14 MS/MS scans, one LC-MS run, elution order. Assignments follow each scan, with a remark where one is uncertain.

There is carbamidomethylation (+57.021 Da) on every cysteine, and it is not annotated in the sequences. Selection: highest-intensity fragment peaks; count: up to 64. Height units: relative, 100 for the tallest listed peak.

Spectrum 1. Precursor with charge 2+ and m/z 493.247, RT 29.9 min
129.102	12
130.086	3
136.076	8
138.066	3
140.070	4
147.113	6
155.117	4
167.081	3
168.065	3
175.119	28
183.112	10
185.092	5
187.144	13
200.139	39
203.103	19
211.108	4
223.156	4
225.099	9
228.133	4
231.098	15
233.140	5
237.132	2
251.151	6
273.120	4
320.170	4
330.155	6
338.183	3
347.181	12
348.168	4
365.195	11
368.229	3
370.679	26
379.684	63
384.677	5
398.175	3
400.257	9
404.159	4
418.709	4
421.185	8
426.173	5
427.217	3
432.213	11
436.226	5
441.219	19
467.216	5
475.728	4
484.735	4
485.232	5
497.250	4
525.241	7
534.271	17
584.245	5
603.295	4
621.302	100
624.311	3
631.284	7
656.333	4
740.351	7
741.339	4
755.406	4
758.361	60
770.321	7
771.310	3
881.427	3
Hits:
1. NLHSLMDR (very strong, 99%)
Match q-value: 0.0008
Stretches of unproven order: M6-D7
Fragment annotation: 175.119 (y(1)), 421.185 (y(3)), 534.271 (y(4)), 621.302 (y(5)), 758.361 (y(6)), 379.684 (y(6)++), 436.226 (y(7)++), 228.133 (b(2)), 365.195 (b(3)), 273.120 (y(2)-NH3), 404.159 (y(3)-NH3), 603.295 (y(5)-H2O), 740.351 (y(6)-H2O), 741.339 (y(6)-NH3), 370.679 (y(6)-H2O++), 427.217 (y(7)-H2O++), 211.108 (b(2)-NH3), 347.181 (b(3)-H2O), 348.168 (b(3)-NH3), 200.139 (a(2)), 484.735 (prec-NH3++), 223.156 (internal LH-CO), 225.099 (internal HS), 251.151 (internal LH), 320.170 (internal LHS-H2O), 338.183 (internal LHS), 485.232 (prec-NH3++ 13C)

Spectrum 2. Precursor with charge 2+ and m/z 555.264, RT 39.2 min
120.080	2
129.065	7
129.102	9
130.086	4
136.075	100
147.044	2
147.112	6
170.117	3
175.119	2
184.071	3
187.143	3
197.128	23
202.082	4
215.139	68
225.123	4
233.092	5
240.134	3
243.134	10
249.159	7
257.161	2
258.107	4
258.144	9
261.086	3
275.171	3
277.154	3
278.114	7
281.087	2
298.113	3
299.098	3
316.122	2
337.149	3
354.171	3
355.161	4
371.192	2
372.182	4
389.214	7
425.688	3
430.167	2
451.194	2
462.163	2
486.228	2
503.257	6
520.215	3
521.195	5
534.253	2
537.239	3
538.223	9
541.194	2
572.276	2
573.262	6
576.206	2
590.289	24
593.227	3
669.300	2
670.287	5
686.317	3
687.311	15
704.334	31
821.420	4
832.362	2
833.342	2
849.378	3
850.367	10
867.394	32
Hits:
1. EIYNSNNQK (very strong, 99%)
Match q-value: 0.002
Stretches of unproven order: E1-I2
Fragment annotation: 147.112 (y(1)), 275.171 (y(2)), 389.214 (y(3)), 503.257 (y(4)), 590.289 (y(5)), 704.334 (y(6)), 867.394 (y(7)), 243.134 (b(2)), 129.102 (y(1)-H2O), 130.086 (y(1)-NH3), 257.161 (y(2)-H2O), 258.144 (y(2)-NH3), 486.228 (y(4)-NH3), 572.276 (y(5)-H2O), 573.262 (y(5)-NH3), 686.317 (y(6)-H2O), 687.311 (y(6)-NH3), 849.378 (y(7)-H2O), 850.367 (y(7)-NH3), 425.688 (y(7)-NH3++), 225.123 (b(2)-H2O), 215.139 (a(2)), 184.071 (internal NS-H2O), 202.082 (internal NS), 249.159 (internal IY-CO), 277.154 (internal IY), 278.114 (internal YN), 298.113 (internal NSN-H2O), 316.122 (internal NSN), 430.167 (internal NSNN), 136.075 (immonium Y)

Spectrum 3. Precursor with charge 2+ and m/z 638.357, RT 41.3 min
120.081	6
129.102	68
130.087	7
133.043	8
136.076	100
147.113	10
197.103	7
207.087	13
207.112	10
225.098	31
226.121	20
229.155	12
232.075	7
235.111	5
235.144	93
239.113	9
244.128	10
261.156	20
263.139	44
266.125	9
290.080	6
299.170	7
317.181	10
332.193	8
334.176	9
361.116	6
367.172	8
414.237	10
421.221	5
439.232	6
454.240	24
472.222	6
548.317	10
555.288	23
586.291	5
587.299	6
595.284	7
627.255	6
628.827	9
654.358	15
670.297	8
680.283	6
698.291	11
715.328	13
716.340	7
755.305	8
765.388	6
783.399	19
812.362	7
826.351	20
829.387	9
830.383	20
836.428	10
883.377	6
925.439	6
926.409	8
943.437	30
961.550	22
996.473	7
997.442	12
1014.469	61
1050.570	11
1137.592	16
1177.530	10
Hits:
1. ADKPLSIHPQGI (weak, 45%)
2. something unlisted (weak, 55%)
Fragment annotation: 317.181 (y(3)), 414.237 (y(4)), 961.550 (y(9)), 299.170 (y(3)-H2O)

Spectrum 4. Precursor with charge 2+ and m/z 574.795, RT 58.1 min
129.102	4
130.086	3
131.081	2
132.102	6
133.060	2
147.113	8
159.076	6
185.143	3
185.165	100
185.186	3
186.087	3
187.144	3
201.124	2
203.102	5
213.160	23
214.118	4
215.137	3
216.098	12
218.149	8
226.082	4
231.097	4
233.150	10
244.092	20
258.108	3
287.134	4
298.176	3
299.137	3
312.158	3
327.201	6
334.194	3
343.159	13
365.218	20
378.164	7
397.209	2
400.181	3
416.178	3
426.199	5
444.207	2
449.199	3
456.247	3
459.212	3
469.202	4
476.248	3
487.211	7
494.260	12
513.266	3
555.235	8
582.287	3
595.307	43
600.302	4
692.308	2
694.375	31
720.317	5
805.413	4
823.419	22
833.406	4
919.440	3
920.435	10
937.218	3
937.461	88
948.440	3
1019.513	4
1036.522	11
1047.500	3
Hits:
1. TGQEALSQTTI (strong, 90%)
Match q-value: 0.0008
Stretches of unproven order: T1-G2, S7-Q8
Fragment annotation: 132.102 (y(1)), 233.150 (y(2)), 334.194 (y(3)), 159.076 (b(2)), 287.134 (b(3)), 416.178 (b(4)), 487.211 (b(5)), 600.302 (b(6)), 215.137 (y(2)-H2O), 469.202 (b(5)-H2O), 582.287 (b(6)-H2O), 131.081 (a(2))

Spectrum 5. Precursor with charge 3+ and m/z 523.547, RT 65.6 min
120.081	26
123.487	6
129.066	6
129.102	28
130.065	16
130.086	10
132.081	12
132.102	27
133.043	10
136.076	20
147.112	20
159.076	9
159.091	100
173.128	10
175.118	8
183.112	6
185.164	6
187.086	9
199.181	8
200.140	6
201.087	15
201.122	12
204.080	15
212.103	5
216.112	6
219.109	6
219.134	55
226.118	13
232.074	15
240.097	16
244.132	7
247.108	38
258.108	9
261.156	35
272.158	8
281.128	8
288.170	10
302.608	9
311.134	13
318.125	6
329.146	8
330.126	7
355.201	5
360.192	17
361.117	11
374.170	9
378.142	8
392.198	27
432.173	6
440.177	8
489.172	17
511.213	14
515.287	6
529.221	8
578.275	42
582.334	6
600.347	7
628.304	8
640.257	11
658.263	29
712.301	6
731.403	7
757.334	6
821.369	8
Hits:
1. CAEQDGSGWWMNK (very strong, 99%)
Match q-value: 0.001
Stretches of unproven order: C1-A2, D5-S7, G8-W9
Fragment annotation: 147.112 (y(1)), 261.156 (y(2)), 392.198 (y(3)), 578.275 (y(4)), 821.369 (y(6)), 232.074 (b(2)), 361.117 (b(3)), 489.172 (b(4)), 129.102 (y(1)-H2O), 130.086 (y(1)-NH3), 244.132 (y(2)-NH3), 281.128 (y(4)-NH3++), 374.170 (y(5)-NH3++), 133.043 (a(1)), 204.080 (a(2)), 311.134 (internal AEQ-H2O), 329.146 (internal AEQ), 432.173 (internal WMN), 159.091 (immonium W)

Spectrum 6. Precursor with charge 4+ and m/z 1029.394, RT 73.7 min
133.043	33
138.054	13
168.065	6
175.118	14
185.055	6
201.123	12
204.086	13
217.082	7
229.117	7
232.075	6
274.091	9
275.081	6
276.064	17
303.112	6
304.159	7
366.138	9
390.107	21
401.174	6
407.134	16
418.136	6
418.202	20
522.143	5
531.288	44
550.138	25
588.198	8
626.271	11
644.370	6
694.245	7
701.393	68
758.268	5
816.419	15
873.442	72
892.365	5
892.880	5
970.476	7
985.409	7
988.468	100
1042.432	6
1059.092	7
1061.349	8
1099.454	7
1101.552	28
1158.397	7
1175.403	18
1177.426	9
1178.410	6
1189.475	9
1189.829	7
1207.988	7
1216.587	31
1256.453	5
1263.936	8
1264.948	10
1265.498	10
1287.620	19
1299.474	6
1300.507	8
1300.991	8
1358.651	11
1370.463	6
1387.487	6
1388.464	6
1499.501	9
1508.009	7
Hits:
1. CDNCPYNHNPDQADTDNNGEGDACAADIDGDGILNER with a sodium ion in place of a proton (+21.982 Da); the site is not settled (strong, 90%)
Fragment annotation: 175.118 (y(1)), 304.159 (y(2)), 418.202 (y(3)), 531.288 (y(4)), 644.370 (y(5)), 701.393 (y(6)), 816.419 (y(7)), 873.442 (y(8)), 988.468 (y(9)), 1101.552 (y(10)), 1216.587 (y(11)), 1287.620 (y(12)), 1358.651 (y(13)), 985.409 (y(19)++), 1042.432 (y(20)++), 1099.454 (y(21)++), 276.064 (b(2)), 390.107 (b(3)), 550.138 (b(4)), 1061.349 (b(8)), 1175.403 (b(9)), 588.198 (b(9)++), 1387.487 (b(11)), 694.245 (b(11)++), 758.268 (b(12)++), 401.174 (y(3)-NH3), 1370.463 (b(11)-NH3), 133.043 (a(1)), 522.143 (a(4)), 201.123 (internal DI-CO), 217.082 (internal DT), 229.117 (internal DI), 232.075 (internal AC), 275.081 (internal NC), 303.112 (internal ACA), 418.136 (internal CAAD), 626.271 (internal PYNHN)

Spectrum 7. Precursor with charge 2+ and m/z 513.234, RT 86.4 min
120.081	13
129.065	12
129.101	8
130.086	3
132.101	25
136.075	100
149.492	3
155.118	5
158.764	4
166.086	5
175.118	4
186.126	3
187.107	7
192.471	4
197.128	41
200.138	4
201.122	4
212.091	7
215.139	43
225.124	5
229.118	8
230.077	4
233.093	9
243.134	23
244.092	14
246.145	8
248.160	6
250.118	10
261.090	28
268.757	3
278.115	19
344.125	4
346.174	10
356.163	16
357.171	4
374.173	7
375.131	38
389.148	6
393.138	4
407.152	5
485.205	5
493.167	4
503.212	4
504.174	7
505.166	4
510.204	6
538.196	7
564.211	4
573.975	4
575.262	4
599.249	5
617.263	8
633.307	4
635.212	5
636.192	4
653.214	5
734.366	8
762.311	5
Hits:
1. EIMENYNI (very strong, 99%)
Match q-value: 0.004
Stretches of unproven order: E1-I2
Fragment annotation: 132.101 (y(1)), 246.145 (y(2)), 243.134 (b(2)), 374.173 (b(3)), 503.212 (b(4)), 617.263 (b(5)), 229.118 (y(2)-NH3), 225.124 (b(2)-H2O), 356.163 (b(3)-H2O), 485.205 (b(4)-H2O), 599.249 (b(5)-H2O), 762.311 (b(6)-H2O), 215.139 (a(2)), 346.174 (a(3)), 244.092 (internal EN), 250.118 (internal NY-CO), 261.090 (internal ME), 278.115 (internal NY), 375.131 (internal MEN), 389.148 (internal ENY-H2O), 407.152 (internal ENY), 538.196 (internal MENY), 136.075 (immonium Y)

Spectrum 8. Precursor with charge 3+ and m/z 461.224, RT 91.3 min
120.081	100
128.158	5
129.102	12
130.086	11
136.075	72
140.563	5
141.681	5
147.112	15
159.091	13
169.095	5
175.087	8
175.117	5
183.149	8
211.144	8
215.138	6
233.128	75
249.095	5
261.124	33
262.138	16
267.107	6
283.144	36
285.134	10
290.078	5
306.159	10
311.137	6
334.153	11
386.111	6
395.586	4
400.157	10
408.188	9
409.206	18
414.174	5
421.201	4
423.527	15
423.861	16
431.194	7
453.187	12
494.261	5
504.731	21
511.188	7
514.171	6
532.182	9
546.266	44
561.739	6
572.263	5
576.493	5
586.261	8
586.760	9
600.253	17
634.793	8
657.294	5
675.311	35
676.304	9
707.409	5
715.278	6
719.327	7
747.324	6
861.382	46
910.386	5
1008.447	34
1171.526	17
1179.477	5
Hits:
1. LPYFWEHFDK (very strong, 99%)
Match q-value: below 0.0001
Stretches of unproven order: none
Fragment annotation: 147.112 (y(1)), 262.138 (y(2)), 409.206 (y(3)), 546.266 (y(4)), 675.311 (y(5)), 861.382 (y(6)), 431.194 (y(6)++), 1008.447 (y(7)), 504.731 (y(7)++), 1171.526 (y(8)), 586.261 (y(8)++), 634.793 (y(9)++), 423.527 (y(9)+++), 211.144 (b(2)), 129.102 (y(1)-H2O), 130.086 (y(1)-NH3), 657.294 (y(5)-H2O), 183.149 (a(2)), 233.128 (internal PY-CO), 261.124 (internal PY), 267.107 (internal EH), 283.144 (internal YF-CO), 285.134 (internal HF), 306.159 (internal FW-CO), 311.137 (internal YF), 334.153 (internal FW), 400.157 (internal HFD), 408.188 (internal PYF), 414.174 (internal EHF), 453.187 (internal WEH), 600.253 (internal FWEH), 120.081 (immonium F), 136.075 (immonium Y), 159.091 (immonium W), 423.861 (y(9)+++ 13C), 586.760 (y(8)++ 13C)

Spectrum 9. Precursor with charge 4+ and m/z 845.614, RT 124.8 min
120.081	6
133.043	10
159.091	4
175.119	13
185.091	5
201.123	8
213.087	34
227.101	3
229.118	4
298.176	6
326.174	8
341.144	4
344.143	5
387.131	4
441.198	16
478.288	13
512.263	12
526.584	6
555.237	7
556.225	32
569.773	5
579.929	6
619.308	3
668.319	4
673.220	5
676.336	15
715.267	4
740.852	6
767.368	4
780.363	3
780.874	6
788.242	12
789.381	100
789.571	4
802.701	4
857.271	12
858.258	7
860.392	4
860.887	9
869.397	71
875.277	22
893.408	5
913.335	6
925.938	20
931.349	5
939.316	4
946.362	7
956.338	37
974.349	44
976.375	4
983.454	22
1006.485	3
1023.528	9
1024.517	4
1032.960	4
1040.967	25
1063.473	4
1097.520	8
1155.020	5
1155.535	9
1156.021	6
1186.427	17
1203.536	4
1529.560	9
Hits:
1. [Carbamyl]-DDFDHDSVPDIDDICPENVDISETDFRR (strong, 90%)
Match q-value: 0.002
Stretches of unproven order: D1-H5, I21-D25, F26-R27
Fragment annotation: 175.119 (y(1)), 478.288 (y(3)), 1023.528 (y(8)), 512.263 (y(8)++), 569.773 (y(9)++), 619.308 (y(10)++), 676.336 (y(11)++), 740.852 (y(12)++), 789.381 (y(13)++), 526.584 (y(13)+++), 869.397 (y(14)++), 579.929 (y(14)+++), 925.938 (y(15)++), 983.454 (y(16)++), 1040.967 (y(17)++), 1097.520 (y(18)++), 1155.020 (y(19)++), 1203.536 (y(20)++), 802.701 (y(20)+++), 673.220 (b(5)), 788.242 (b(6)), 875.277 (b(7)), 974.349 (b(8)), 1186.427 (b(10)), 1529.560 (b(13)), 893.408 (y(7)-NH3), 1006.485 (y(8)-NH3), 780.363 (y(13)-H2O++), 780.874 (y(13)-NH3++), 860.392 (y(14)-H2O++), 860.887 (y(14)-NH3++), 857.271 (b(7)-H2O), 956.338 (b(8)-H2O), 185.091 (internal PD-CO), 201.123 (internal IS), 213.087 (internal PD), 227.101 (internal PE), 229.118 (internal DI), 326.174 (internal PDI), 341.144 (internal PEN), 344.143 (internal DID), 387.131 (internal CPE), 441.198 (internal PDID), 555.237 (internal PENVD), 556.225 (internal PDIDD), 120.081 (immonium F), 133.043 (immonium C(cam))

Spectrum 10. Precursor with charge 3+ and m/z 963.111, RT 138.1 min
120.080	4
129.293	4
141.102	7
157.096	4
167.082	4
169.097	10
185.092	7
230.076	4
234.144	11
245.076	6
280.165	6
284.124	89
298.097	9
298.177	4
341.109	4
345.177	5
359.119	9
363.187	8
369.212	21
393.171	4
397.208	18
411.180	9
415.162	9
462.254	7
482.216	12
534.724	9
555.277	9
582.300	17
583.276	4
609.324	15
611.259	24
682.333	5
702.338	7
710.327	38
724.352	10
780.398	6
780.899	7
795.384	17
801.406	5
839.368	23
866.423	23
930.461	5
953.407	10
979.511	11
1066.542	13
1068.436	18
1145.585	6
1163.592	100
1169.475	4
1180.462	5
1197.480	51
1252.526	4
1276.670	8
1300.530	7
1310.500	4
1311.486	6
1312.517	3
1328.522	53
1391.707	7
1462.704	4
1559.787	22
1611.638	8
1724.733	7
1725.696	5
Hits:
1. HCIAEVENDEMPADLPSLAADFVESK (very strong, 99%)
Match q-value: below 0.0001
Stretches of unproven order: H1-C2, P12-A13, S25-K26
Fragment annotation: 234.144 (y(2)), 363.187 (y(3)), 462.254 (y(4)), 609.324 (y(5)), 724.352 (y(6)), 795.384 (y(7)), 866.423 (y(8)), 979.511 (y(9)), 1066.542 (y(10)), 1163.592 (y(11)), 582.300 (y(11)++), 1276.670 (y(12)), 1391.707 (y(13)), 1559.787 (y(15)), 780.398 (y(15)++), 298.097 (b(2)), 411.180 (b(3)), 482.216 (b(4)), 611.259 (b(5)), 710.327 (b(6)), 839.368 (b(7)), 953.407 (b(8)), 1068.436 (b(9)), 534.724 (b(9)++), 1197.480 (b(10)), 1328.522 (b(11)), 1611.638 (b(14)), 1724.733 (b(15)), 345.177 (y(3)-H2O), 1145.585 (y(11)-H2O), 393.171 (b(3)-H2O), 1180.462 (b(10)-NH3), 1310.500 (b(11)-H2O), 1311.486 (b(11)-NH3), 682.333 (a(6)), 1300.530 (a(11)), 141.102 (internal PA-CO), 157.096 (internal PS-CO), 167.082 (internal PS-H2O), 169.097 (internal PA), 185.092 (internal PS), 230.076 (internal ND), 245.076 (internal DE), 280.165 (internal LPS-H2O), 284.124 (internal PAD), 298.177 (internal LPS), 341.109 (internal END-H2O), 359.119 (internal END), 369.212 (internal PSLA), 397.208 (internal PADL), 415.162 (internal MPAD), 555.277 (internal PSLAAD), 120.080 (immonium F), 780.899 (y(15)++ 13C)

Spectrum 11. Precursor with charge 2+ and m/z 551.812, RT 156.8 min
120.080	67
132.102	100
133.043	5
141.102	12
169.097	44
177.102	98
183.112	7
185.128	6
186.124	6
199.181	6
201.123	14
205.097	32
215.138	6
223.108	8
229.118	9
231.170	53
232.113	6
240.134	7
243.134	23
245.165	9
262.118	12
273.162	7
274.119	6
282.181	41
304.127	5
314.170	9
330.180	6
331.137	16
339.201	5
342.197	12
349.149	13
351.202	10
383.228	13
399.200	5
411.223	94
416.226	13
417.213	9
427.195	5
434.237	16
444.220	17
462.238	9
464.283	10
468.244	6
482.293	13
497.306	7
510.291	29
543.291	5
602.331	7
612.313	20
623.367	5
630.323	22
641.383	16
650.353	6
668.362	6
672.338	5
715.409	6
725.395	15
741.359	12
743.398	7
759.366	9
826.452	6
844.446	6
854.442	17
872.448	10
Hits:
1. GFGSLPALEVL (very strong, 99%)
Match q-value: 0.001
Stretches of unproven order: G1-F2, P6-A7, L8-E9
Fragment annotation: 132.102 (y(1)), 231.170 (y(2)), 641.383 (y(6)), 205.097 (b(2)), 262.118 (b(3)), 349.149 (b(4)), 462.238 (b(5)), 630.323 (b(7)), 872.448 (b(9)), 331.137 (b(4)-H2O), 444.220 (b(5)-H2O), 612.313 (b(7)-H2O), 725.395 (b(8)-H2O), 854.442 (b(9)-H2O), 177.102 (a(2)), 434.237 (a(5)), 602.331 (a(7)), 543.291 (prec-NH3++), 141.102 (internal PA-CO), 169.097 (internal PA), 183.112 (internal SL-H2O), 185.128 (internal AL), 201.123 (internal SL), 215.138 (internal LE-CO), 229.118 (internal EV), 243.134 (internal LE), 282.181 (internal LPA), 314.170 (internal ALE), 411.223 (internal PALE), 510.291 (internal PALEV), 120.080 (immonium F)

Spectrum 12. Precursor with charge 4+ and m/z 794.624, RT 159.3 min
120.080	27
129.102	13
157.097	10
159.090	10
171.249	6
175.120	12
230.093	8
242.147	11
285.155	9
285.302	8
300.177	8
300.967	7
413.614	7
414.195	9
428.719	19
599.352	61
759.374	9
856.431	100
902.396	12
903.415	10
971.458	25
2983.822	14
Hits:
1. [Carbamyl]-LQETSNWLLSQQQADGSFQDPCPVLDR (weak, 40%)
2. something unlisted (weak, 60%)
Fragment annotation: 175.120 (y(1)), 599.352 (y(5)), 300.177 (y(5)++), 759.374 (y(6)), 856.431 (y(7)), 428.719 (y(7)++), 971.458 (y(8)), 157.097 (b(1)), 285.155 (b(2)), 414.195 (b(3)), 902.396 (b(7)), 129.102 (a(1)), 120.080 (immonium F), 159.090 (immonium W)

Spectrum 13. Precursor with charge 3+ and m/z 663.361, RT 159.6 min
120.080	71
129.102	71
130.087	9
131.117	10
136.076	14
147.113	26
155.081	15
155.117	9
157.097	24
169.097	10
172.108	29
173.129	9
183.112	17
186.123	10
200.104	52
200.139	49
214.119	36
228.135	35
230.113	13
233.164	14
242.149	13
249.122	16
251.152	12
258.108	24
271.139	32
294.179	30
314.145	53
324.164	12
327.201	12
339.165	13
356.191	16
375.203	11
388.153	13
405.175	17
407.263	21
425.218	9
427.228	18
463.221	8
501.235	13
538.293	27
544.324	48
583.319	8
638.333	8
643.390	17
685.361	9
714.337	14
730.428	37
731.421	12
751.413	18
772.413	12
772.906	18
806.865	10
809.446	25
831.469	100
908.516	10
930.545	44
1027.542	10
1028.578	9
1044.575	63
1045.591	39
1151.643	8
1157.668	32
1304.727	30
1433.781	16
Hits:
1. [Carbamyl]-GVNLQEFLNVTSVHLFK (strong, 85%)
2. something unlisted (very weak, 15%)
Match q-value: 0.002
Stretches of unproven order: G1-V2
Fragment annotation: 147.113 (y(1)), 294.179 (y(2)), 407.263 (y(3)), 544.324 (y(4)), 643.390 (y(5)), 730.428 (y(6)), 831.469 (y(7)), 930.545 (y(8)), 1044.575 (y(9)), 1157.668 (y(10)), 1304.727 (y(11)), 1433.781 (y(12)), 200.104 (b(2)), 314.145 (b(3)), 427.228 (b(4)), 129.102 (y(1)-H2O), 130.087 (y(1)-NH3), 1027.542 (y(9)-NH3), 772.413 (y(13)-H2O++), 772.906 (y(13)-NH3++), 172.108 (a(2)), 186.123 (internal VN-CO), 200.139 (internal NL-CO), 214.119 (internal VN), 228.135 (internal NL), 230.113 (internal QE-CO), 242.149 (internal LQ), 258.108 (internal QE), 324.164 (internal SVH), 327.201 (internal VNL), 356.191 (internal NLQ), 375.203 (internal FLN), 405.175 (internal QEF), 120.080 (immonium F)

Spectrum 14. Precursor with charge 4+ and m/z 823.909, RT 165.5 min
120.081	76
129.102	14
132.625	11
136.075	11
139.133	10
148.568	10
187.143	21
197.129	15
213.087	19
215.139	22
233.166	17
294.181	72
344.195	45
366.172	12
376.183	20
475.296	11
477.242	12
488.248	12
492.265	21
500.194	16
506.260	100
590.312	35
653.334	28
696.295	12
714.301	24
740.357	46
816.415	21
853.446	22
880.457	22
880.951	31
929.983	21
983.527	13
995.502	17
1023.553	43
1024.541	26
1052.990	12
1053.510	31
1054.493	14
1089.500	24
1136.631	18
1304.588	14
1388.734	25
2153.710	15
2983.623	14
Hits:
1. LTFIDPEGSEVDMVEEIDHIGIISFPDFK (very strong, 99%)
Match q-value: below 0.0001
Stretches of unproven order: L1-T2, F3-I4, P6-E7, G8-E10, V11-D12, E15-I17, D18-H19, G21-I22, P26-D27, F28-K29
Fragment annotation: 294.181 (y(2)), 506.260 (y(4)), 653.334 (y(5)), 740.357 (y(6)), 853.446 (y(7)), 1023.553 (y(9)), 1136.631 (y(10)), 1388.734 (y(12)), 880.457 (y(15)++), 929.983 (y(16)++), 995.502 (y(17)++), 215.139 (b(2)), 475.296 (b(4)), 590.312 (b(5)), 816.415 (b(7)), 1089.500 (b(10)), 129.102 (y(1)-H2O), 488.248 (y(4)-H2O), 197.129 (b(2)-H2O), 344.195 (b(3)-H2O), 187.143 (a(2)), 213.087 (internal DP), 120.081 (immonium F), 880.951 (y(15)++ 13C)

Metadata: Sample organism: Homo sapiens. Sample details: material: L-PRF conditioned medium; extract: conditioned medium, 3 kDa ultrafiltration. The digesting enzyme was trypsin. The mass spectrometer used was LTQ Orbitrap Elite, with HCD as the fragmentation method.